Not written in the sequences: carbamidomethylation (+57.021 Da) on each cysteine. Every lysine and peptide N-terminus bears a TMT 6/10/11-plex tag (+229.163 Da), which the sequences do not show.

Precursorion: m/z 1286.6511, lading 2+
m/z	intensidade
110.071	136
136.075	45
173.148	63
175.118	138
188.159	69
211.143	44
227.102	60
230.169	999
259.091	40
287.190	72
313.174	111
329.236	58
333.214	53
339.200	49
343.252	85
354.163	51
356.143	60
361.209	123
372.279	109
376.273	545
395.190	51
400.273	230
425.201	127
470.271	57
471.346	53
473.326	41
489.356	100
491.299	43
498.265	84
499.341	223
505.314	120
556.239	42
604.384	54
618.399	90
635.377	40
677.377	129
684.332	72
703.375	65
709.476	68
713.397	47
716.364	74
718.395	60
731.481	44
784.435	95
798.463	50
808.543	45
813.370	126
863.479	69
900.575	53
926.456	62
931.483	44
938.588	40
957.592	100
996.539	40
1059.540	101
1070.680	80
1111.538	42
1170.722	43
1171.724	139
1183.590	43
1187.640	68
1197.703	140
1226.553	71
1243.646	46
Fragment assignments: [(376.27, "y1"), (491.30, "y2"), (677.38, "y3"), (863.48, "y5"), (361.21, "b1"), (498.27, "b2"), (684.33, "b4"), (813.37, "b5"), (926.46, "b6"), (1111.54, "b8"), (1226.55, "b9"), (333.21, "a1"), (470.27, "a2"), (110.07, "imm(H)"), (230.17, "cleaved tag")]
Match: MHGEELANDELLQSVWDK
Estimated probability: 99%
PTMs: only the fixed ones | Calculated mass: 2571.3045 Da | Intensity explained: 41% | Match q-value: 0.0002

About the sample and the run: Protein digestion was performed with trypsin. MS2 fragmentation method: HCD.